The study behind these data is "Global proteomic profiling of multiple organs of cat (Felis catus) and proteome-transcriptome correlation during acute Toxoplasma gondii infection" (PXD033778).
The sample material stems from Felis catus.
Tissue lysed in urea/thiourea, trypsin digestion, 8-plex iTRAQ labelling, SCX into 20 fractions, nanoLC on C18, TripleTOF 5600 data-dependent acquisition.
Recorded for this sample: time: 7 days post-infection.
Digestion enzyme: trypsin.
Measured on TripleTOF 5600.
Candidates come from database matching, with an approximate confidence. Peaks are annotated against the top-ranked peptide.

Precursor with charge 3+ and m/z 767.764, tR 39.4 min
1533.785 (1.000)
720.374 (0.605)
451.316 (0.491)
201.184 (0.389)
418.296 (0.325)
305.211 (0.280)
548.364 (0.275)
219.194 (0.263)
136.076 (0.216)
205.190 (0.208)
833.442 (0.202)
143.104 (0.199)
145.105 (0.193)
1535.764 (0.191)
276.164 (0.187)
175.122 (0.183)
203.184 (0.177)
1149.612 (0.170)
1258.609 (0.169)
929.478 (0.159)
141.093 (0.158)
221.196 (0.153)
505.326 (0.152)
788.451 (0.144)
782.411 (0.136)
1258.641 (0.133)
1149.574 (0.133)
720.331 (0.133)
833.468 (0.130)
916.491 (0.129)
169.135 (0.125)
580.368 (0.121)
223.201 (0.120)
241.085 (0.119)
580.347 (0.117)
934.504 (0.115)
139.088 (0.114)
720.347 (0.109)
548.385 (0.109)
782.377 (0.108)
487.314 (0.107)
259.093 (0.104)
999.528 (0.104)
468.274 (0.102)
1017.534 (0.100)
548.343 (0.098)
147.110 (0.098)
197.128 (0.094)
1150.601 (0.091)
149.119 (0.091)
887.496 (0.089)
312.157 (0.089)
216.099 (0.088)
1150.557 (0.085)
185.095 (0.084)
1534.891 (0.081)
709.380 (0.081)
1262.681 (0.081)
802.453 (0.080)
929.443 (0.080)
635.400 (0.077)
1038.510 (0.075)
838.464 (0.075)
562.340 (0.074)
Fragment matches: 136.076: imm(Y), 305.211: intact tag, 451.316: y1+, 468.274: b1+, 548.364: y2+, 635.400: y3+, 782.411: b4+, 929.478: b5+, 1258.641: b8+
Best match: [iTRAQ8plex]-YEQGFITDPVVLSPK[iTRAQ8plex] [confident, 99%]
Formula: C93[13C]14H169N23[15N]2O30
Monoisotopic mass: 2300.2878 Da
Cleavages seen: 7 of 14
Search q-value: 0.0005
Species: Felis catus
Precursor neutral mass: 2300.270 Da
Stretches of unproven order: E2-G4, I6-D8, P9-L12